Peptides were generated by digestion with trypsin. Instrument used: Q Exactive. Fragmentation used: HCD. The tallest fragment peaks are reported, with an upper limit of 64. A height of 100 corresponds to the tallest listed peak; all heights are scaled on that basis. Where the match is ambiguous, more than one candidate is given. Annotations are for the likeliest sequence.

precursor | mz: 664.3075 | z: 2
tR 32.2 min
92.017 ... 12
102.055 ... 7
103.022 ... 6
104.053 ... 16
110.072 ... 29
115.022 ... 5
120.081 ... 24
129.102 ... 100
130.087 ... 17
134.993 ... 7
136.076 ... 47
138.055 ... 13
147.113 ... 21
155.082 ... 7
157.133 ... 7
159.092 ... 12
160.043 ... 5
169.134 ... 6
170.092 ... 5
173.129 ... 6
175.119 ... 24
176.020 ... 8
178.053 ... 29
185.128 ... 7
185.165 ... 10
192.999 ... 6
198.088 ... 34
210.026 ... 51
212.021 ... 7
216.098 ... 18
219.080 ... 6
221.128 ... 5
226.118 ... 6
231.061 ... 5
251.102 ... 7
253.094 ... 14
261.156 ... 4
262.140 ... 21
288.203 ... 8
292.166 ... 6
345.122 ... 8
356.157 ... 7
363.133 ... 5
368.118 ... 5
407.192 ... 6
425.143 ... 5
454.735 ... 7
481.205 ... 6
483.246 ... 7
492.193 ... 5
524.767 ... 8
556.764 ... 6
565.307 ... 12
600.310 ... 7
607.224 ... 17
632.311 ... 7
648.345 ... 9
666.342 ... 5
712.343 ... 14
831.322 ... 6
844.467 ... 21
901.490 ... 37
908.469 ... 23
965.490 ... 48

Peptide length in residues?
The peptide has 12 residues.

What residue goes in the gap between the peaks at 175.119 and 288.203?
Observed difference: 113.084. Matching residue: leucine or isoleucine (L/I). Residue mass: 113.084.

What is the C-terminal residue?
That is arginine (R).

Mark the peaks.
175.119 = y1 +R | 288.203 = y2 +L | 565.307 = y4 +NY | 712.343 = y5 +M[+15.9949] | 908.469 = y7 +PV | 454.735 = y7^2+ | 965.490 = y8 +G | 483.246 = y8^2+ | 556.764 = y9^2+ +M[+15.9949] | 216.098 = b3 +GSA | 363.133 = b4 +M[+15.9949] | 648.345 = y5-CH4SO | 844.467 = y7-CH4SO | 901.490 = y8-CH4SO | 524.767 = y9-CH4SO^2+ | 198.088 = b3-H2O | 345.122 = b4-H2O | 356.157 = b5-CH4SO | 632.311 = parent-CH4SO^2+ | 104.053 = imm(M) | 136.076 = imm(Y)

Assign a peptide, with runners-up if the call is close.
GSAM[+15.9949]GPVM[+15.9949]NYLR (prob. 0.99)